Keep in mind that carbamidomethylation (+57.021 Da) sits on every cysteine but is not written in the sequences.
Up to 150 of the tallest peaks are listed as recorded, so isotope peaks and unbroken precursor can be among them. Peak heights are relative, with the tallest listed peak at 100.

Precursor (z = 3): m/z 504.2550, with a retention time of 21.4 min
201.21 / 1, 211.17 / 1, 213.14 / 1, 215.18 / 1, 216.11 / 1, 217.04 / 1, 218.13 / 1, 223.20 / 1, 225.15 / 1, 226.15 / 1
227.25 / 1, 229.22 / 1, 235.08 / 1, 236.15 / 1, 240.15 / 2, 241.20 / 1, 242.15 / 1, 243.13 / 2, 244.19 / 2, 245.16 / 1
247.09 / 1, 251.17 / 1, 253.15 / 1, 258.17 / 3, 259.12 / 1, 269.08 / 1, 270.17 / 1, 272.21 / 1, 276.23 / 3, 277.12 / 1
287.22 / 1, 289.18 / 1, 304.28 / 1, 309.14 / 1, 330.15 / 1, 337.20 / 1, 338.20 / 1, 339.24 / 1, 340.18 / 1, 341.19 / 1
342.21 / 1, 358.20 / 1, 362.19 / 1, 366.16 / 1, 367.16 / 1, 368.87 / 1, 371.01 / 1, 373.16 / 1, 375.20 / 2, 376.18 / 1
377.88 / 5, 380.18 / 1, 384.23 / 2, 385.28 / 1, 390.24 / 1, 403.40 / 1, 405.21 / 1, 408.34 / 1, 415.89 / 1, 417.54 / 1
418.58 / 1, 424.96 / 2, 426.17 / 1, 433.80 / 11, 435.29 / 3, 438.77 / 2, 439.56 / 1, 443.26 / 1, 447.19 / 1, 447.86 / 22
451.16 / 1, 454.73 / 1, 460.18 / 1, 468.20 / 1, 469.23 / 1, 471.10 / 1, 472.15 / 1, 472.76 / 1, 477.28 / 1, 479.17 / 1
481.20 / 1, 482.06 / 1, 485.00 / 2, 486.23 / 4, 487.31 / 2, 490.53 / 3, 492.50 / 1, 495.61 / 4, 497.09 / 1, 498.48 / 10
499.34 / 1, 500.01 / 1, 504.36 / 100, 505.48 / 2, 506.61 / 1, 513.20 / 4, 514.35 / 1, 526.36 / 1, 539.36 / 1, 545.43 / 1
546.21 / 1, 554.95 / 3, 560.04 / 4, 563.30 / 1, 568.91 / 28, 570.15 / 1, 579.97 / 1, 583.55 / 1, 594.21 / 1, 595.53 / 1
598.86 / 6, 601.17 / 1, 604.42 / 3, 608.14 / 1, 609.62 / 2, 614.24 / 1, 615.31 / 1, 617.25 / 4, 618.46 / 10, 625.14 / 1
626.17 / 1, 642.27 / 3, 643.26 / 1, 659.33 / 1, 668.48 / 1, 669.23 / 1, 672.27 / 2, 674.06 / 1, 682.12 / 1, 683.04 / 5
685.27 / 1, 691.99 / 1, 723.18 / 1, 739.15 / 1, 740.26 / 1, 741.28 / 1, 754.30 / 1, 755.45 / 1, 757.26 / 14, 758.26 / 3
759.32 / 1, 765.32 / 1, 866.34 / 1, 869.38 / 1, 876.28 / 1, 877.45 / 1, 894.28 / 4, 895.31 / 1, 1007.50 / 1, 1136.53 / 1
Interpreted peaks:
- 276.23: y2
- 375.20: y3
- 617.25: y5
- 754.30: y6
- 377.88: y6 2+
- 869.38: y7
- 435.29: y7 2+
- 270.17: b2
- 384.23: b3
- 513.20: b4
- 642.27: b5
- 757.26: b6
- 894.28: b7
- 447.86: b7 2+
- 568.91: b9 2+
- 618.46: b10 2+
- 683.04: b11 2+
- 258.17: y2-H2O
- 486.23: y4-H2O
- 498.48: parent-H2O 3+
- 376.18: y3 iso1
- 385.28: b3 iso1
- 514.35: b4 iso1
- 643.26: b5 iso1
- 755.45: y6 iso1
- 758.26: b6 iso1
- 895.31: b7 iso1
Putative peptide: RLNEEDHLEVEK, 0.99
Modifications: none
Chemical formula: C63H103N19O24
Calculated monoisotopic mass: 1509.7423 Da
Explained intensity: 38%
Bonds covered: 9 of 11
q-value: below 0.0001
Source protein: High-affinity zinc uptake system ATP-binding protein ZnuC (znuC, O34946)
Position in protein: 109-120
Measured neutral mass: 1509.743 Da

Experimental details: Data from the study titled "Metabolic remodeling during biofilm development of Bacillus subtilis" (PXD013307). The analysed material came from Bacillus subtilis subsp. subtilis NCIB 3610 = ATCC 6051 = DSM 10. Recorded for this sample: strain: NCIB 3610; material: pellicle biofilm cells; time: 32 h. Cleavage enzyme: trypsin. MS/MS fragmentation: HCD. Fragment tolerance: 0.5 m/z.